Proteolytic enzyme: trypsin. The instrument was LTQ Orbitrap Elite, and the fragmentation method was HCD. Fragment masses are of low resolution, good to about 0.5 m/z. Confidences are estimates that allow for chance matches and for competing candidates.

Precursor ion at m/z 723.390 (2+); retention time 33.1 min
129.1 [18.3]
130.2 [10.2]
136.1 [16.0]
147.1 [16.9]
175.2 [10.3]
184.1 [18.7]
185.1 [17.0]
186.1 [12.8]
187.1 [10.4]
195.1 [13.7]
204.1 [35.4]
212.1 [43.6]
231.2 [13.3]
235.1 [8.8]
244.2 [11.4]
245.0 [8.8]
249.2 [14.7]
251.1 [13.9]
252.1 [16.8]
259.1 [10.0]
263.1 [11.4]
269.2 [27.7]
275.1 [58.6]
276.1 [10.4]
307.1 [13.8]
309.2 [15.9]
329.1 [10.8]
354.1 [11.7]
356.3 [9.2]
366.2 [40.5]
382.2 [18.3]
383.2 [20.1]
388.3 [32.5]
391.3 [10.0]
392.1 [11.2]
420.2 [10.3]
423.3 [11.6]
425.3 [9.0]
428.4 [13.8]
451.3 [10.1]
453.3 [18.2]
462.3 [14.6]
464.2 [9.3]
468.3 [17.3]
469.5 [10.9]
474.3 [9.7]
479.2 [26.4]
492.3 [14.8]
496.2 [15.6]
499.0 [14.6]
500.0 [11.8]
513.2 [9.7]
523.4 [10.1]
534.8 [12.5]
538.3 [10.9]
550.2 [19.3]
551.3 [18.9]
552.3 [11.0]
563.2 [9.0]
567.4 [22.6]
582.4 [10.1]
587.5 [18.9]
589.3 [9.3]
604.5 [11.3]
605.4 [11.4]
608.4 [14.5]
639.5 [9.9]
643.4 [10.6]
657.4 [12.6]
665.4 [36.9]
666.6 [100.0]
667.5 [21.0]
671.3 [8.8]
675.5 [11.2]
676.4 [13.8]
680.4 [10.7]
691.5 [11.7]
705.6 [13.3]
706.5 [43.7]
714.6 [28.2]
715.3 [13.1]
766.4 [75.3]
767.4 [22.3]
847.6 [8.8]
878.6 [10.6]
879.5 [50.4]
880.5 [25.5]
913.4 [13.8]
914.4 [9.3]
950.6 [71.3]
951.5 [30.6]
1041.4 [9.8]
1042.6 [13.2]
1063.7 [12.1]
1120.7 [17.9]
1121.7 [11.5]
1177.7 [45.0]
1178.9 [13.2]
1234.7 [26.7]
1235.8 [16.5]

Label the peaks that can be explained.
| m/z | ion |
|---|---|
| 147.1 | y1 |
| 204.1 | y2 |
| 275.1 | y3 |
| 388.3 | y4 |
| 608.4 | y6 |
| 665.4 | y7 |
| 766.4 | y8 |
| 879.5 | y9 |
| 950.6 | y10 |
| 1063.7 | y11 |
| 1120.7 | y12 |
| 1177.7 | y13 |
| 1234.7 | y14 |
| 666.6 | y15²⁺ |
| 212.1 | b2 |
| 269.2 | b3 |
| 383.2 | b5 |
| 496.2 | b6 |
| 567.4 | b7 |
| 680.4 | b8 |
| 129.1 | y1-H2O |
| 195.1 | b2-NH3 |
| 251.1 | b3-H2O |
| 252.1 | b3-NH3 |
| 309.2 | b4-NH3 |
| 366.2 | b5-NH3 |
| 479.2 | b6-NH3 |
| 550.2 | b7-NH3 |
| 184.1 | a2 |
| 468.3 | a6 |
| 714.6 | precursor-H2O²⁺ |
| 136.1 | immonium Y |
| 767.4 | y8+i |
| 880.5 | y9+i |
| 951.5 | y10+i |
| 1121.7 | y12+i |
| 1178.9 | y13+i |
| 1235.8 | y14+i |

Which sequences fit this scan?
NPGGGLALTGGYIAGK
ID confidence: 99%
Lower-ranked matches: -

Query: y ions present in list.
y1, y2, y3, y4, y6, y7, y8, y9, y10, y11, y12, y13, y14 and y15.

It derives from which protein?
Aluminium resistance family protein (Ccel_0594, B8I751, Ruminiclostridium cellulolyticum), residues 241 to 256.

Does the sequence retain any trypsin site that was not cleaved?
None.